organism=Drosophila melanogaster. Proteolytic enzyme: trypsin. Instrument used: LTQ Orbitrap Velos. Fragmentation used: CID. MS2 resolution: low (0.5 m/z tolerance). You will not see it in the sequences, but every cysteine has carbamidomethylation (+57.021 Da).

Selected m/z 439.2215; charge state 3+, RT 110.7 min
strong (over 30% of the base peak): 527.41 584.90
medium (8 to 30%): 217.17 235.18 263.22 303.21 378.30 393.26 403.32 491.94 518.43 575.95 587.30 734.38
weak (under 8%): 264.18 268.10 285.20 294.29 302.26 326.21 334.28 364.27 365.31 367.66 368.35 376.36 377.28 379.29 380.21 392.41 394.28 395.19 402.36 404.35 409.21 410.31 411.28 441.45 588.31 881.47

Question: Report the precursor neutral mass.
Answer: It is 1314.643 Da, since (m/z − 1.00728) × 3 gives that value.

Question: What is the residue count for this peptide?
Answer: Number of residues: 11.

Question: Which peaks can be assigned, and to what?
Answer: {"a2": 235.18, "b2": 263.22, "b3": 334.28, "b6++": 365.31, "y6++": 367.66, "y7++": 441.45, "y8++": 491.94, "y9-H2O++": 518.43, "y9++": 527.41, "y10-H2O++": 575.95, "y10++": 584.90, "y5": 587.30, "y5 13C": 588.31, "y6": 734.38, "y7": 881.47}

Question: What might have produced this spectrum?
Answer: FDATFFGVHFK - 0.99

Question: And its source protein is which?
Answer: Fatty acid synthase (FASN3, Q7PLB8), residues 77 to 87.

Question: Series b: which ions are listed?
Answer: b2, b3 and b6.